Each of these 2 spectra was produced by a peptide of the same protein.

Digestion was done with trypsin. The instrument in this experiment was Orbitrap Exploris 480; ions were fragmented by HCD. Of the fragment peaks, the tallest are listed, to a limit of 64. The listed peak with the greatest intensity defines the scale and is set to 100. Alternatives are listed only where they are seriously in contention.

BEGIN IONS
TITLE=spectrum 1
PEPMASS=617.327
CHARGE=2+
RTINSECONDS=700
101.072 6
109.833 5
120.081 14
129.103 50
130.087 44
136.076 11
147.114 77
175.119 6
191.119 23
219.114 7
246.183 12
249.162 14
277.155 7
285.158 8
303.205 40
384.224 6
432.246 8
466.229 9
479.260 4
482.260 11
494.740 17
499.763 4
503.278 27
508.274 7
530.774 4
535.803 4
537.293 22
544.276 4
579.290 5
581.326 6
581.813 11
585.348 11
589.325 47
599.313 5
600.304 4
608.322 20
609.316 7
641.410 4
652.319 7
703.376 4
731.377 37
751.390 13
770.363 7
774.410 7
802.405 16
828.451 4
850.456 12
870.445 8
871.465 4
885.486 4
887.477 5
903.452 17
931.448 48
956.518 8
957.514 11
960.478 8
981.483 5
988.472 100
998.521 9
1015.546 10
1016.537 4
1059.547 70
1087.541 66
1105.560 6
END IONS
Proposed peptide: AFQRPMAEGVK (confident)
Annotation: [(101.072, "immonium Q"), (120.081, "immonium F"), (129.103, "y1-18"), (130.087, "y1-17"), (147.114, "y1"), (191.119, "a2"), (219.114, "b2"), (246.183, "y2"), (303.205, "y3"), (432.246, "y4"), (466.229, "b8^2"), (494.740, "b9^2"), (499.763, "y9-17^2"), (503.278, "b4"), (508.274, "y9^2"), (544.276, "b10^2"), (581.813, "y10^2"), (608.322, "p-18^2"), (703.376, "a6"), (731.377, "b6"), (774.410, "a7"), (802.405, "b7"), (870.445, "y8-17"), (887.477, "y8"), (903.452, "a8"), (931.448, "b8"), (960.478, "a9"), (988.472, "b9"), (998.521, "y9-17"), (1015.546, "y9"), (1059.547, "a10"), (1087.541, "b10")]

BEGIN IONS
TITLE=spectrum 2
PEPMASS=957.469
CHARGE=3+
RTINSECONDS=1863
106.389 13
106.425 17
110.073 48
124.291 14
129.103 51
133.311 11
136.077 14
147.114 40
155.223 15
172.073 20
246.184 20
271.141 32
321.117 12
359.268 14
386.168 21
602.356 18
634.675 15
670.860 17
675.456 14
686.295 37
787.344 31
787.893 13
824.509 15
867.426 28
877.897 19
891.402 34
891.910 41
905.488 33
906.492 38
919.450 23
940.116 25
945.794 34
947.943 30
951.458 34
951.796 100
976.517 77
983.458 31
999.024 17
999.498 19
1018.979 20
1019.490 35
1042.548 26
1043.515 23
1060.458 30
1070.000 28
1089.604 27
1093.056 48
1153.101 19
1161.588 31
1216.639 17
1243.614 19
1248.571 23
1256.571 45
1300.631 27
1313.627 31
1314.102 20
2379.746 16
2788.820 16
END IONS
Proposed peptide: NGVDYHTSADLTGQANHLAATMGADIVK (confident)
Annotation: [(110.073, "immonium H"), (129.103, "y1-18"), (136.077, "immonium Y"), (147.114, "y1"), (172.073, "b2"), (246.184, "y2"), (271.141, "b3"), (359.268, "y3"), (386.168, "b4"), (602.356, "y6"), (670.860, "y13^2"), (686.295, "b6"), (787.344, "b7"), (867.426, "y25^3"), (891.402, "b17^2"), (891.910, "b17^2 iso1"), (905.488, "y9"), (906.492, "y9 iso1"), (919.450, "y27^3"), (947.943, "b18^2"), (951.458, "p-18^3"), (951.796, "p-17^3"), (976.517, "y10"), (983.458, "b19^2"), (999.024, "y20^2"), (1018.979, "b20^2"), (1019.490, "b20^2 iso1"), (1089.604, "y11"), (1093.056, "y22^2"), (1161.588, "y23^2"), (1256.571, "b25^2"), (1300.631, "y25^2")]

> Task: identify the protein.
fructose-bisphosphate aldolase (C3Y92_01955, A0A4P6HJS8, Solidesulfovibrio carbinolicus).

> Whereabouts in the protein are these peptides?
NGVDYHTSADLTGQANHLAATMGADIVK (211-238), AFQRPMAEGVK (323-333).

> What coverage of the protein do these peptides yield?
11% of the protein: 39 of 350 residues.